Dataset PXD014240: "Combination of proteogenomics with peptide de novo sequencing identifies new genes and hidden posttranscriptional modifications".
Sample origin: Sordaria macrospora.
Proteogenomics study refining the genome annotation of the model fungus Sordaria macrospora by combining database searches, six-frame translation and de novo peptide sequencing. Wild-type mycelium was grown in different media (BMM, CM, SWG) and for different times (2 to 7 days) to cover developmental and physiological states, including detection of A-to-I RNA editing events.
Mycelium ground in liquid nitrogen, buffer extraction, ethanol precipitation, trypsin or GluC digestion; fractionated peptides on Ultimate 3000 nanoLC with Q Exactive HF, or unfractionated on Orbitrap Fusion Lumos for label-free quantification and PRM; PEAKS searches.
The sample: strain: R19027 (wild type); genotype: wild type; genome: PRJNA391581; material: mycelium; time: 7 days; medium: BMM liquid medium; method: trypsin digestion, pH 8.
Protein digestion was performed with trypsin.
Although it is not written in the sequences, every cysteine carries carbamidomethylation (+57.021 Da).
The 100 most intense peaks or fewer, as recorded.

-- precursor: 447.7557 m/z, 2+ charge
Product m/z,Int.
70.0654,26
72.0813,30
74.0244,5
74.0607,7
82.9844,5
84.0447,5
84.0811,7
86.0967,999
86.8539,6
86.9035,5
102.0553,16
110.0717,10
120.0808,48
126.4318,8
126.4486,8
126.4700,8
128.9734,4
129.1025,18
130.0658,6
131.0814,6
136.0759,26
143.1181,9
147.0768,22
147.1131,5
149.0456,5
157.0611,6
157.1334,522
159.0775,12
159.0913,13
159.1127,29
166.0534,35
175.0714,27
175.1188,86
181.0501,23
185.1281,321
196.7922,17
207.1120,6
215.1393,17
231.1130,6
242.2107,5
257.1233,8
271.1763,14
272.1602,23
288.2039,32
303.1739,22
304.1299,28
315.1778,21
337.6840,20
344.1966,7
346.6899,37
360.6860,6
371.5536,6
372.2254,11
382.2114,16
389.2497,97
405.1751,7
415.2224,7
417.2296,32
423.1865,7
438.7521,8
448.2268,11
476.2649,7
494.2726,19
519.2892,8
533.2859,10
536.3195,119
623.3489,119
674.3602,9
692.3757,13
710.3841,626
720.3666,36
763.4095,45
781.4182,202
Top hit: LASSFTLR
How sure: almost certain, 99%
Mods: none; Chemical formula: C40H67N11O12; Monoisotopic mass: 893.4971 Da; Matched intensity: 86%; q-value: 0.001; Neutral mass: 893.497 Da; Order not fixed by the main ion series: none
Peaks accounted for: [(86.0967, "immonium L/I"), (710.3841, "y6+"), (157.1334, "a2+"), (185.1281, "b2+"), (781.4182, "y7+"), (536.3195, "y4+"), (623.3489, "y5+"), (389.2497, "y3+"), (175.1188, "y1+"), (120.0808, "immonium F"), (763.4095, "y7-H2O+"), (346.6899, "y6-H2O++"), (288.2039, "y2+"), (175.0714, "internal-SS"), (272.1602, "b3+"), (303.1739, "y5-H2O++"), (147.0768, "internal-SS-CO"), (215.1393, "internal-TL"), (382.2114, "y7-H2O++"), (271.1763, "y2-NH3+"), (692.3757, "y6-H2O+"), (159.0775, "internal-AS"), (372.2254, "y3-NH3+"), (438.7521, "precursor-H2O++"), (519.2892, "y4-NH3+"), (74.0607, "immonium T"), (423.1865, "internal-SSFT"), (131.0814, "internal-AS-CO"), (157.0611, "internal-SS-H2O")]